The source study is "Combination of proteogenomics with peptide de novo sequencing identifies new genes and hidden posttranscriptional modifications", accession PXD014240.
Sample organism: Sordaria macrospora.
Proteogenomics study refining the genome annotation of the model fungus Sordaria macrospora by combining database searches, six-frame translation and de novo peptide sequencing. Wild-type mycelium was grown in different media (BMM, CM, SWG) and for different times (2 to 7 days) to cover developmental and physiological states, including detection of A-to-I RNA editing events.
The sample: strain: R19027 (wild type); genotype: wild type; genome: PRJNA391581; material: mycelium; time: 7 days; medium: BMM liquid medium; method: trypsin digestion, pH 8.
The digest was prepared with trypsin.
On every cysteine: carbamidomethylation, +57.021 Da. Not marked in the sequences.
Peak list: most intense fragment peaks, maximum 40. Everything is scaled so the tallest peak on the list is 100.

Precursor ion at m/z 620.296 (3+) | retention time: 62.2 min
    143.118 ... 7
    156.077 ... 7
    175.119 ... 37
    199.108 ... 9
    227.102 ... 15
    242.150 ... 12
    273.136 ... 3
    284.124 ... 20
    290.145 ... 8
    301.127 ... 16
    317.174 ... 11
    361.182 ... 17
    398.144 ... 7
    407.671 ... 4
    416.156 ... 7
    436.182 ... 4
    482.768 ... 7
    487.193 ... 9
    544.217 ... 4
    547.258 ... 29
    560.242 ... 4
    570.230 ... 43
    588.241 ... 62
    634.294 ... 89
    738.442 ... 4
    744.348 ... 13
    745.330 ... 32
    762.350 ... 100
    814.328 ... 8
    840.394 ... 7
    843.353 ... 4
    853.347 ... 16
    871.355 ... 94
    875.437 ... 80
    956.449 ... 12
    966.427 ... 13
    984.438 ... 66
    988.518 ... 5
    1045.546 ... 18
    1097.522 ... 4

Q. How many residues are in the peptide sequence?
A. 16 residues in total.

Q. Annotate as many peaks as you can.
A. 175.119 (y1 +R); 290.145 (y2 +D); 361.182 (y3 +A); 547.258 (y4 +W); 634.294 (y5 +S); 762.350 (y6 +Q); 875.437 (y7 +I); 988.518 (y8 +I); 1045.546 (y9 +G); 301.127 (b2 +HY); 416.156 (b3 +D); 487.193 (b4 +A); 588.241 (b5 +T); 814.328 (b7 +PE); 407.671 (b7++); 871.355 (b8 +G); 436.182 (b8++); 984.438 (b9 +I); 1097.522 (b10 +I); 744.348 (y6-H2O); 745.330 (y6-NH3); 398.144 (b3-H2O); 570.230 (b5-H2O); 853.347 (b8-H2O); 966.427 (b9-H2O); 273.136 (a2); 560.242 (a5); 956.449 (a9); 199.108 (int(TP)); 227.102 (int(PE)); 242.150 (int(IQ)); 284.124 (int(PEG))

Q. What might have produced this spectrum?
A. HYDATPEGIIQSWADR, 0.99